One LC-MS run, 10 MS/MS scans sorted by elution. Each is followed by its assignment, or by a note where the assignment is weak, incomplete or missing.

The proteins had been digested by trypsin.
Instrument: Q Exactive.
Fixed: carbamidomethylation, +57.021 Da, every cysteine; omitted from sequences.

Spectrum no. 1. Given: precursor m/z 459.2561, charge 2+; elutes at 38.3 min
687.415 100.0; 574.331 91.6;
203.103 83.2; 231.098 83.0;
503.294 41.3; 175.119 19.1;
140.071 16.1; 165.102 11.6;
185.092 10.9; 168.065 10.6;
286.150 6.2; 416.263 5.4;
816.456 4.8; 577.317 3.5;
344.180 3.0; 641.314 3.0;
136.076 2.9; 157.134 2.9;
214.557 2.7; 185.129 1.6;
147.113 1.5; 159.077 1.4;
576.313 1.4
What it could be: {"TQ[Deamidated]IASLQR": 0.99}
Elemental formula: C38H68N12O14 | Calculated monoisotopic mass: 916.4978 Da
Annotated peaks: 157.134 [int IA-CO] | 159.077 [int AS] | 175.119 [y1] | 185.129 [int IA] | 203.103 [a2] | 231.098 [b2] | 286.150 [y2-NH3] | 344.180 [b3] | 416.263 [y3] | 503.294 [y4] | 574.331 [y5] | 687.415 [y6] | 816.456 [y7]

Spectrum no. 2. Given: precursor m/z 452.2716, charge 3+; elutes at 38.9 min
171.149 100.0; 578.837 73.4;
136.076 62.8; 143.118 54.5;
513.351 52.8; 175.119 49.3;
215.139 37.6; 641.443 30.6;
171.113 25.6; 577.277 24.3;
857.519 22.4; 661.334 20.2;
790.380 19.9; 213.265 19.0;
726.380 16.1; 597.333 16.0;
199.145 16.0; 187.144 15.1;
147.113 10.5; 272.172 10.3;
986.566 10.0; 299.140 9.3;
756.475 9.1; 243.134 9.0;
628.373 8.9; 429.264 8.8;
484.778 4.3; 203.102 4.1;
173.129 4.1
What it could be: {"VVGLQ[Deamidated]TDKPLKR": 0.98}
Elemental formula: C60H107N17O18 | Calculated monoisotopic mass: 1353.7980 Da
Annotated peaks: 143.118 [int GL-CO] | 171.113 [int GL] | 171.149 [a2] | 175.119 [y1] | 199.145 [b2] | 215.139 [int LQ[Deamidated]-CO] | 243.134 [int LQ[Deamidated]] | 429.264 [y7++] | 484.778 [y8-H2O++] | 513.351 [y4] | 578.837 [y10++] | 628.373 [y11++] | 641.443 [y5] | 756.475 [y6] | 857.519 [y7] | 986.566 [y8]

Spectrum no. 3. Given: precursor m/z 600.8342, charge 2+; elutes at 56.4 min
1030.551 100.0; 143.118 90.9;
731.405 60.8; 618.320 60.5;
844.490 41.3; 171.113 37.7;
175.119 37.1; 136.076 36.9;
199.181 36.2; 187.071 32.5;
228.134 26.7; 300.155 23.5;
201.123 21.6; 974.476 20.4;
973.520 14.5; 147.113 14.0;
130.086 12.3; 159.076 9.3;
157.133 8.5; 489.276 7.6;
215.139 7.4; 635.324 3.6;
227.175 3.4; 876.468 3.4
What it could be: {"AVGELIQ[Deamidated]SQVR": 0.95}
Elemental formula: C51H89N15O18 | Calculated monoisotopic mass: 1199.6510 Da
Annotated peaks: 143.118 [a2] | 159.076 [int GE-CO] | 171.113 [b2] | 175.119 [y1] | 187.071 [int GE] | 199.181 [int LI-CO] | 227.175 [int LI] | 228.134 [b3] | 300.155 [int GEL] | 489.276 [y4] | 618.320 [y5] | 731.405 [y6] | 844.490 [y7] | 1030.551 [y9]

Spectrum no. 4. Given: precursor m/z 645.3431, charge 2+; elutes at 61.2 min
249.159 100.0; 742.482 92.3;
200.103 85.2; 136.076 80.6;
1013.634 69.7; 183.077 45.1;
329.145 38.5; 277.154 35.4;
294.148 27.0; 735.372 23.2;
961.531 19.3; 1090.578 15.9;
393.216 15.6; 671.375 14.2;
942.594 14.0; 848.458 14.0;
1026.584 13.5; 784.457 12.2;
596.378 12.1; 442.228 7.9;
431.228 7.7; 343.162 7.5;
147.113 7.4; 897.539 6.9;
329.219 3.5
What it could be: {"AQELIDNLVM[Oxidation]K": 0.99}
Elemental formula: C55H96N14O19S | Calculated monoisotopic mass: 1288.6697 Da | Cleavage: one end was not made by the enzyme
Annotated peaks: 147.113 [y1] | 183.077 [b2-NH3] | 200.103 [b2] | 294.148 [y2] | 329.145 [b3] | 329.219 [y3-CH4SO] | 343.162 [int IDN] | 393.216 [y3] | 442.228 [b4] | 671.375 [y6-CH4SO] | 735.372 [y6] | 784.457 [y7-CH4SO] | 848.458 [y7] | 897.539 [y8-CH4SO] | 961.531 [y8] | 1026.584 [y9-CH4SO] | 1090.578 [y9]

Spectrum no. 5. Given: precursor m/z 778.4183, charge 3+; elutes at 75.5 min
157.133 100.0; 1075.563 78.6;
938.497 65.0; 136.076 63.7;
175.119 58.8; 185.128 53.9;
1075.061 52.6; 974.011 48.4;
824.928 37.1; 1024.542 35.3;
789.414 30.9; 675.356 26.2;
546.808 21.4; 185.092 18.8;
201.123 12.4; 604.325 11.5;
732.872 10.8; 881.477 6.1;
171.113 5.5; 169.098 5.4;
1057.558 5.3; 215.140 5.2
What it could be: {"AIVTANLALDAADRHWIPVER picked at isotope +2": 0.90}
Elemental formula: C104H167N31O30 | Calculated monoisotopic mass: 2330.2495 Da
Annotated peaks: 157.133 [a2] | 175.119 [y1] | 185.128 [b2] | 201.123 [int VT] | 546.808 [y8++] | 604.325 [y9++] | 675.356 [y11++] | 732.872 [y12++] | 789.414 [y13++] | 824.928 [y14++] | 881.477 [y15++] | 938.497 [y16++] | 974.011 [y17++] | 1024.542 [y18++]

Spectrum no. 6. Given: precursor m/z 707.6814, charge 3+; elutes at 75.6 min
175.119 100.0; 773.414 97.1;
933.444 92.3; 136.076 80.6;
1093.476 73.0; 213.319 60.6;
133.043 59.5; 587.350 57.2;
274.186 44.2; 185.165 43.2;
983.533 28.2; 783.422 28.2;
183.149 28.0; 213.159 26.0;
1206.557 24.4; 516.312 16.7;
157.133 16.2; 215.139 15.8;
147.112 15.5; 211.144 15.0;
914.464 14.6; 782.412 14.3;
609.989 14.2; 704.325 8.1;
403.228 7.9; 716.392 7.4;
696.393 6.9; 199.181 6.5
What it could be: {"VLDAGM[Oxidation]TPILCCGEALEVR picked at isotope +1": 0.95}
Elemental formula: C88H150N24O30S3 | Calculated monoisotopic mass: 2119.0112 Da
Annotated peaks: 133.043 [Imm-C(cam)] | 175.119 [y1] | 183.149 [int PI-CO] | 185.165 [a2] | 211.144 [int PI] | 213.159 [b2] | 274.186 [y2] | 403.228 [y3] | 516.312 [y4] | 587.350 [y5] | 704.325 [b7] | 716.392 [y6] | 773.414 [y7] | 914.464 [b9] | 933.444 [y8] | 1093.476 [y9] | 1206.557 [y10]

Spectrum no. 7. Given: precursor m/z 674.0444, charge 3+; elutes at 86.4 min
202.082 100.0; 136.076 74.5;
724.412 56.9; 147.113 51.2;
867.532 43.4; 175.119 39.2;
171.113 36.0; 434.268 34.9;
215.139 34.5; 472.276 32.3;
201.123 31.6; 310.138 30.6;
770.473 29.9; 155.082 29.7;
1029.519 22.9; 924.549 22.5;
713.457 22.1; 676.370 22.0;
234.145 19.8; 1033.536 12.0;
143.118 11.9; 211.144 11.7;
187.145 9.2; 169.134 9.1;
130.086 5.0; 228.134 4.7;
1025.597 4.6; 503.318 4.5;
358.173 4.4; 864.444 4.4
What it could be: {"SNVGITPPDITGPGPIGLVSK picked at isotope +1": 0.99}
Elemental formula: C90H151N23O29 | Calculated monoisotopic mass: 2018.1048 Da
Annotated peaks: 130.086 [y1-NH3] | 143.118 [int GI-CO] | 147.113 [y1] | 155.082 [int GP] | 171.113 [int GI] | 202.082 [b2] | 211.144 [int PI] | 215.139 [y4-NH3++] | 234.145 [y2] | 310.138 [int PPD] | 358.173 [b4] | 434.268 [y9++] | 503.318 [y5] | 713.457 [y7] | 724.412 [y15++] | 770.473 [y8] | 867.532 [y9] | 924.549 [y10] | 1025.597 [y11]

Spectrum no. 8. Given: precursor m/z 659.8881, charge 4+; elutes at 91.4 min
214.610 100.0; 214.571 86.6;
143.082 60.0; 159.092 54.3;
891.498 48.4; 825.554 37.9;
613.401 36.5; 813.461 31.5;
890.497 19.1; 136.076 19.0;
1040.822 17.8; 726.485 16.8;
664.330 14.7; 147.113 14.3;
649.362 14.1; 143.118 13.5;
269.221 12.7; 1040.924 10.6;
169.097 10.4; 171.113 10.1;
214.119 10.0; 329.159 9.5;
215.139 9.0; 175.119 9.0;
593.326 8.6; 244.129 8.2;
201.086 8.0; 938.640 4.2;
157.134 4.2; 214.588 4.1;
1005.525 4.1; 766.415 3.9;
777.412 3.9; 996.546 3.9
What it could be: {"AAALN[Deamidated]M[Oxidation]IPTKTGAAQAVALVLPALKGK picked at isotope +1": 0.60, "AAALNM[Oxidation]IPTKTGAAQ[Deamidated]AVALVLPALKGK picked at isotope +1": 0.15, "AAALNM[Oxidation]IPTKTGAAQAVALVLPALKGK picked at isotope +2": 0.10}
The extra dalton could be deamidation or an isotope peak.
Annotated peaks for the first candidate: 143.082 [b2] | 147.113 [y1] | 214.119 [b3] | 613.401 [y6] | 726.485 [y7] | 825.554 [y8] | 938.640 [y9]

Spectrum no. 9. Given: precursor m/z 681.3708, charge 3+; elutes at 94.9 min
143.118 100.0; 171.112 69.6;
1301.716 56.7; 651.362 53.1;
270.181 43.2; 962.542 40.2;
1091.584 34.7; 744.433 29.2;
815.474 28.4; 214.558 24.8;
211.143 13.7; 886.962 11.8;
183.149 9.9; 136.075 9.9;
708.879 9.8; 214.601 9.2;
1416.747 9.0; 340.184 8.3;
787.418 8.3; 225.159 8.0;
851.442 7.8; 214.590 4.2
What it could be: {"GLVAEGVN[Deamidated]PLEFAAEQLRK": 0.99}
Elemental formula: C91H148N24O29 | Calculated monoisotopic mass: 2041.0844 Da
Annotated peaks: 143.118 [a2] | 171.112 [b2] | 183.149 [int PL-CO] | 211.143 [int PL] | 270.181 [b3] | 340.184 [int PLE] | 651.362 [y11++] | 708.879 [y12++] | 744.433 [y6] | 815.474 [y7] | 851.442 [y15++] | 886.962 [y16++] | 962.542 [y8] | 1091.584 [y9] | 1301.716 [y11] | 1416.747 [y12]

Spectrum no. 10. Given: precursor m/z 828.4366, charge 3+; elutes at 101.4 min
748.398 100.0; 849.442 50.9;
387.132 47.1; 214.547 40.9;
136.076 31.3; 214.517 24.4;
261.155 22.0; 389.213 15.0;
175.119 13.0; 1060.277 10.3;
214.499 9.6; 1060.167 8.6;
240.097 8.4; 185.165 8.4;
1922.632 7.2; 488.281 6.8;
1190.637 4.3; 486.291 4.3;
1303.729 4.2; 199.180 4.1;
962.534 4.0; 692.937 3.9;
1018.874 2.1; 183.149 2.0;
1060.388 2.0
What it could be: {"EQM[Oxidation]FETGIKVIDLLTPYVQGGK picked at isotope +1": 0.90}
Elemental formula: C112H180N26O35S | Calculated monoisotopic mass: 2481.2825 Da
Annotated peaks: 136.076 [Imm-Y] | 240.097 [b2-H2O] | 261.155 [y3] | 387.132 [b3-H2O] | 389.213 [y4] | 488.281 [y5] | 748.398 [y7] | 849.442 [y8] | 962.534 [y9] | 1190.637 [y11] | 1303.729 [y12]